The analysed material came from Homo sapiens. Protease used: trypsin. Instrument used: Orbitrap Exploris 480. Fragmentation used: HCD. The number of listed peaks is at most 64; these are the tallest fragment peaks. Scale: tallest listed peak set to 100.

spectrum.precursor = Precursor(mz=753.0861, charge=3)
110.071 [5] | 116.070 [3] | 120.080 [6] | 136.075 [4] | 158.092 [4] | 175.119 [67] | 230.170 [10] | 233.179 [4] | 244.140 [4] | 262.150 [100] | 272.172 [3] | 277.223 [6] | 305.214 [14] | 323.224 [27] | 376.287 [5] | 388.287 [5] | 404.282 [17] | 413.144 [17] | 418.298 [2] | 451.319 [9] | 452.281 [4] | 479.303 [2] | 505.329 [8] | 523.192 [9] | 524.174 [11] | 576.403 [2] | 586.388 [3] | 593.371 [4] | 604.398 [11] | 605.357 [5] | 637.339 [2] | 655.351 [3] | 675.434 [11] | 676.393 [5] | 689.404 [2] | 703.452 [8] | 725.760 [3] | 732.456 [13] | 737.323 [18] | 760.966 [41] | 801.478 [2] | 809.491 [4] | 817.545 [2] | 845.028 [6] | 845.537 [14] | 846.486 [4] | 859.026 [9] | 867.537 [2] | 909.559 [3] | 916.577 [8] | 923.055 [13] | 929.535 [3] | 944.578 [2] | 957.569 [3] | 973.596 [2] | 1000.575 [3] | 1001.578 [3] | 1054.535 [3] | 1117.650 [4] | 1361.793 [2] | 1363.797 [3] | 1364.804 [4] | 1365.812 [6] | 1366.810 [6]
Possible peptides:
1) [TMTpro]-VTVAGLAGK[TMTpro]DPVQC[Trioxidation]SR (0.90)
Mods: a TMTpro tag on the N-terminus, a TMTpro tag on K9 and trioxidation on C14; Formula: C83[13C]14H167N23[15N]4O31S; Monoisotopic mass: 2256.2393 Da; Precursor mass error: -1.3 ppm; Cleavages seen: 15 of 15; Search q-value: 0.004; Protein match: Parkinson disease protein 7 (PARK7, Q99497); Position in protein: 33-48; Order not shown by the fragments: none
Matched peaks:
| m/z | ion |
|---|---|
| 175.119 | y1 |
| 262.150 | y2 |
| 413.144 | y3 |
| 737.323 | y6 |
| 404.282 | b1 |
| 505.329 | b2 |
| 604.398 | b3 |
| 675.434 | b4 |
| 732.456 | b5 |
| 845.537 | b6 |
| 916.577 | b7 |
| 973.596 | b8 |
| 703.452 | b9++ |
| 760.966 | b10++ |
| 809.491 | b11++ |
| 859.026 | b12++ |
| 923.055 | b13++ |
| 158.092 | y1-NH3 |
| 244.140 | y2-H2O |
| 523.192 | y4-H2O |
| 524.174 | y4-NH3 |
| 586.388 | b3-H2O |
| 376.287 | a1 |
| 576.403 | a3 |
| 817.545 | a6 |
| 605.357 | internal GK[TMTpro]D |
| 676.393 | internal AGK[TMTpro]D |
| 305.214 | tag ion |